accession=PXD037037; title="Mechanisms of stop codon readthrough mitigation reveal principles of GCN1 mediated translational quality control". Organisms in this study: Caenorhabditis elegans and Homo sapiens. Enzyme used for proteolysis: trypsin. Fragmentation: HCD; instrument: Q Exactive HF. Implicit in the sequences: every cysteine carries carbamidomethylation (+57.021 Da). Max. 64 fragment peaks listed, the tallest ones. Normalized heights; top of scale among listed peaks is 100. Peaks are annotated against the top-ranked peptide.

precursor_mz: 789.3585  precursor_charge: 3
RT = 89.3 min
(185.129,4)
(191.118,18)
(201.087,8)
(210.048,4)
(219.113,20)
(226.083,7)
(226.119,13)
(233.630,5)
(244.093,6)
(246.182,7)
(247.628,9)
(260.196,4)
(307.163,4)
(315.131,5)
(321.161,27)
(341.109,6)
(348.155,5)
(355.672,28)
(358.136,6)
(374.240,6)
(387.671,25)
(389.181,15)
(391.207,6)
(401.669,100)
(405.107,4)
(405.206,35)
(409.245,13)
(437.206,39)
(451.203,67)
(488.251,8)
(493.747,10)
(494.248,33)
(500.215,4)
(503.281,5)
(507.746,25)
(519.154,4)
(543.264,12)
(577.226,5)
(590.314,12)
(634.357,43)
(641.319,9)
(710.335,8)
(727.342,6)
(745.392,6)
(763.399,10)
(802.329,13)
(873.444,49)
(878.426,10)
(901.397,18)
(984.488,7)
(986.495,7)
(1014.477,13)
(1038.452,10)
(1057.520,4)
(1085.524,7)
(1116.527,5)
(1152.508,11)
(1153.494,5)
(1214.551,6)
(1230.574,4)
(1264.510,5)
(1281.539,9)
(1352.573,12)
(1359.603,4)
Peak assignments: -
Peptide call: unidentified
Precursor neutral mass: 2365.054 Da